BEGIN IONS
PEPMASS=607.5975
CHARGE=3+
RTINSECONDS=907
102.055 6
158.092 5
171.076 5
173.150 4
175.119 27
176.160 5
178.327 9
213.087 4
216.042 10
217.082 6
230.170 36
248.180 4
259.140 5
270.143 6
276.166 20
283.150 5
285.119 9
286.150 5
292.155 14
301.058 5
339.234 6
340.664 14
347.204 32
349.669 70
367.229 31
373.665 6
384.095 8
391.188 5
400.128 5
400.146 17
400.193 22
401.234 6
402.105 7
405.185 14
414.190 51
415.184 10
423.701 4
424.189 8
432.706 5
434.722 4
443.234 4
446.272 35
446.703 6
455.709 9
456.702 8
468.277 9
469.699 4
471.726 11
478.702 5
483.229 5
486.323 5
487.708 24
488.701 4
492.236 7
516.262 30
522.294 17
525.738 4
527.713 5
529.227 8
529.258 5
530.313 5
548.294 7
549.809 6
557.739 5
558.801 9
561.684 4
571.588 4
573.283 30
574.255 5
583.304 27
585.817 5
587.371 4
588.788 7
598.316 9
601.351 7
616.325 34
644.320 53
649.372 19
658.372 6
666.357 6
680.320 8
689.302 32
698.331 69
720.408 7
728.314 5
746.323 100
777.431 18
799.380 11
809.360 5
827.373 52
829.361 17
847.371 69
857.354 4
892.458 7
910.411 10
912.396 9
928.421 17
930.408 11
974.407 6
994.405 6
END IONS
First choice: [TMT6plex]-HTDDEM[Oxidation]TGY[Phospho]VATR
P(correct): 99%
Elemental formula: C69[13C]4H115N19[15N]O30PS | Monoisotopic mass: 1819.7651 Da | Mass error: +3.1 ppm | Intensity explained: 64% | Taxon: Mus musculus | Observed mass: 1819.771 Da | Order not fixed by the main ion series: none
Marked peaks: 102.055 -> Imm-E | 158.092 -> y1-NH3 | 175.119 -> y1 | 216.042 -> Imm-Y(ph) | 217.082 -> int TD | 230.170 -> tag ion | 259.140 -> y2-NH3 | 276.166 -> y2 | 283.150 -> b3-H2O²⁺ | 292.155 -> b3²⁺ | 301.058 -> int GY[Phospho] | 339.234 -> a1 | 340.664 -> b4-H2O²⁺ | 347.204 -> y3 | 349.669 -> b4²⁺ | 367.229 -> b1 | 373.665 -> y6²⁺ | 384.095 -> int TGY[Phospho]-H2O | 400.128 -> int GY[Phospho]V | 402.105 -> int TGY[Phospho] | 405.185 -> b5-H2O²⁺ | 414.190 -> b5²⁺ | 415.184 -> y7-H2O²⁺ | 424.189 -> y7²⁺ | 446.272 -> y4 | 468.277 -> b2 | 478.702 -> b6-H2O²⁺ | 487.708 -> b6²⁺ | 488.701 -> y8-H2O²⁺ | 529.227 -> b7-H2O²⁺ | 557.739 -> b8-H2O²⁺ | 583.304 -> b3 | 680.320 -> b4-H2O | 689.302 -> y5 | 698.331 -> b4 | 728.314 -> y6-H2O | 746.323 -> y6 | 799.380 -> a5 | 809.360 -> b5-H2O | 827.373 -> b5 | 829.361 -> y7-H2O | 847.371 -> y7 | 910.411 -> b6-CH4SO | 930.408 -> y8-CH4SO | 974.407 -> b6 | 994.405 -> y8

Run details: The material is from Mus musculus. Conditions of this sample: strain: C57BL/6J; material: quadriceps muscle; extract: TiO2 phosphopeptide enrichment (acetyl-lysine flow-through); sex: male; mixed groups: young, aged, aged + Corylin, pooled reference. Proteolysis was carried out with trypsin. MS/MS acquired on Orbitrap Fusion Lumos.